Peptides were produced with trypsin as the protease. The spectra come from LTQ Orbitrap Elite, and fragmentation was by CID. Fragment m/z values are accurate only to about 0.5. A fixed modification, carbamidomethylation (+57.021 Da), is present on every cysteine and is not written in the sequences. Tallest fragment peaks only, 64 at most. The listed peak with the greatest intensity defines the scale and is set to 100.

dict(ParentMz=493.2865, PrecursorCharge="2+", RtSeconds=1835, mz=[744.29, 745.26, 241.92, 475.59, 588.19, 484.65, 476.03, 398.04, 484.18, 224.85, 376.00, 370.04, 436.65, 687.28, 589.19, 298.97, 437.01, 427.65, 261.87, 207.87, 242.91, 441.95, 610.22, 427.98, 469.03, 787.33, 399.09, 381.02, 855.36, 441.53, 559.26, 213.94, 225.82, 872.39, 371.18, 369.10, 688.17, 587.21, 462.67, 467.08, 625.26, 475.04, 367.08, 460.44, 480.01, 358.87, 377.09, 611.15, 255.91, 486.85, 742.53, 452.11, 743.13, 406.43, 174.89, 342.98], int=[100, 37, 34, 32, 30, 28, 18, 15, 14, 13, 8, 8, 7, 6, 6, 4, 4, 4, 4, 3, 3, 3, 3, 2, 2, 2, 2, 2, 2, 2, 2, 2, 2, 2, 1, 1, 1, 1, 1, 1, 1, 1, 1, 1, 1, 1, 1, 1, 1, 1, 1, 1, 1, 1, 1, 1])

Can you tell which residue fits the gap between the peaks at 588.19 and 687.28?
Spacing 99.09 -> valine (V), residue mass 99.07.

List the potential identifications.
LQGVVINDK
Confidence: confident, 99%

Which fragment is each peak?
224.85: b2-NH3, 241.92: b2, 261.87: y2, 298.97: b3, 370.04: a4, 376.00: y3, 377.09: y3 isotope, 398.04: b4, 399.09: b4 isotope, 427.65: y8-H2O(2+), 436.65: y8(2+), 484.18: parent-H2O(2+), 588.19: y5, 589.19: y5 isotope, 610.22: b6, 611.15: b6 isotope, 687.28: y6, 688.17: y6 isotope, 744.29: y7, 745.26: y7 isotope

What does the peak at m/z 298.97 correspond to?
m/z 298.97: b3, the first 3 residues (LQG), charge 1+.

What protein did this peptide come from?
DNA-directed RNA polymerase subunit beta' (rpoC, A0A179BYT6, Rhizobium leguminosarum), residues 1238 to 1246 (not unique: other genes encoding it, 1).

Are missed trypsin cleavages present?
Zero.

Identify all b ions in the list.
b2, b3, b4 and b6.